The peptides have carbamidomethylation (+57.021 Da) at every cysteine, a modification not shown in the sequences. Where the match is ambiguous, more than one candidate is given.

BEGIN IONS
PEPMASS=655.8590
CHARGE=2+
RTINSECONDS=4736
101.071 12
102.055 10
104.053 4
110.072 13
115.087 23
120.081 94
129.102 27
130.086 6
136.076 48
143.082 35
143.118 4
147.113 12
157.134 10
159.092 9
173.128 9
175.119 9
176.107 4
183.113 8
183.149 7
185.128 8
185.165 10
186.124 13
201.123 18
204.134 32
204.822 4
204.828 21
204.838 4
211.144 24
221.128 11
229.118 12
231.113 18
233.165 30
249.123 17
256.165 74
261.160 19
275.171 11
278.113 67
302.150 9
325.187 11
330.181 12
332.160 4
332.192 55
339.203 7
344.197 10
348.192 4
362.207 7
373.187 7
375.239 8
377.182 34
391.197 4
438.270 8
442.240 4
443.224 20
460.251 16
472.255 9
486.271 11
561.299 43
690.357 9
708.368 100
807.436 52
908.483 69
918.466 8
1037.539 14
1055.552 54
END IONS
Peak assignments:
| m/z | ion |
|---|---|
| 101.071 | Imm-Q |
| 115.087 | a2 |
| 120.081 | Imm-F |
| 129.102 | y1-18 |
| 130.086 | y1-17 |
| 143.082 | b2 |
| 147.113 | y1 |
| 157.134 | int AI-28 |
| 173.128 | int TV-28 |
| 183.113 | int TV-18 |
| 185.128 | int AI |
| 186.124 | y2-18 |
| 201.123 | int TV |
| 204.134 | y2 |
| 221.128 | int FT-28 |
| 231.113 | int FT-18 |
| 233.165 | int IF-28 |
| 249.123 | int FT |
| 256.165 | b3 |
| 261.160 | int IF |
| 275.171 | y3 |
| 330.181 | int FTV-18 |
| 332.192 | y4 |
| 344.197 | int IFT-18 |
| 348.192 | int FTV |
| 362.207 | int IFT |
| 377.182 | int FTQ |
| 443.224 | y5-17 |
| 460.251 | y5 |
| 486.271 | b5-18 |
| 561.299 | y6 |
| 690.357 | y7-18 |
| 708.368 | y7 |
| 807.436 | y8 |
| 908.483 | y9 |
| 1037.539 | y10-18 |
| 1055.552 | y10 |
Peptide: AAIFTVFTQGAGK
Probability correct: 0.99
Not ruled out: n/a
Chemical formula: C61H95N15O17
Monoisotopic mass: 1309.7030 Da
Precursor error: +0.3 ppm
Explained intensity: 75%
Measured neutral mass: 1309.703 Da

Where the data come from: Proteins were cut into peptides with trypsin. Measured on Q Exactive.